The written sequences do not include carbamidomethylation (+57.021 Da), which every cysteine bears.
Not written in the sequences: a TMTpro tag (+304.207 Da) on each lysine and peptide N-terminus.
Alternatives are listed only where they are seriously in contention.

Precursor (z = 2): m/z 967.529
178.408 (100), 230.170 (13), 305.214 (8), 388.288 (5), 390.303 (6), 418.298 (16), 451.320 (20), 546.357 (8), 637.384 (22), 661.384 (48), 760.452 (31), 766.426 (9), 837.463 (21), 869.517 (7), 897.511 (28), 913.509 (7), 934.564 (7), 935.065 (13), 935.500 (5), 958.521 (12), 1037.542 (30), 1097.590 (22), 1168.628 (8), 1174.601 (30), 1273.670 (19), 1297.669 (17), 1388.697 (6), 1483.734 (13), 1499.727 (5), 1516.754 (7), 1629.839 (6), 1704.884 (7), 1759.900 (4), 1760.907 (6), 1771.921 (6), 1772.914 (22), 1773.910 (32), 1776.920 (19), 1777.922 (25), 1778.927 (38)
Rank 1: LQDVHAEAEGEK 99%
PTMs: only the fixed ones; Theoretical neutral mass: 1933.0402 Da; Intensity explained: 56%; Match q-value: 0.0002; Protein match: Interferon-induced protein with tetratricopeptide repeats 5 (IFIT5, Q13325); Taxon: Homo sapiens; Measured neutral mass: 1933.043 Da; Order not fixed by the main ion series: A6-E7, G10-E11
Fragment annotation:
451.32  y(1)
637.38  y(3)
766.43  y(4)
837.46  y(5)
1037.54  y(7)
1174.60  y(8)
1273.67  y(9)
1388.70  y(10)
1516.75  y(11)
418.30  b(1)
546.36  b(2)
661.38  b(3)
760.45  b(4)
897.51  b(5)
1097.59  b(7)
1168.63  b(8)
1297.67  b(9)
1483.73  b(11)
1499.73  y(11)-NH3
390.30  a(1)
869.52  a(5)
958.52  precursor-H2O^2+
305.21  cleaved tag

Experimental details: The sample comes from Homo sapiens. Recorded for this sample: strain: HCT116; material: cell lysate; extract: soluble fraction after 48-58 °C heat gradient; multiplexed treatments: water control, O-acetyl-ADP-ribose, ADP-ribose, nicotinamide, NAD, AMP (1 mM each). Digest: trypsin. The peptide ions were fragmented by HCD; the mass spectrometer was Orbitrap Fusion Lumos.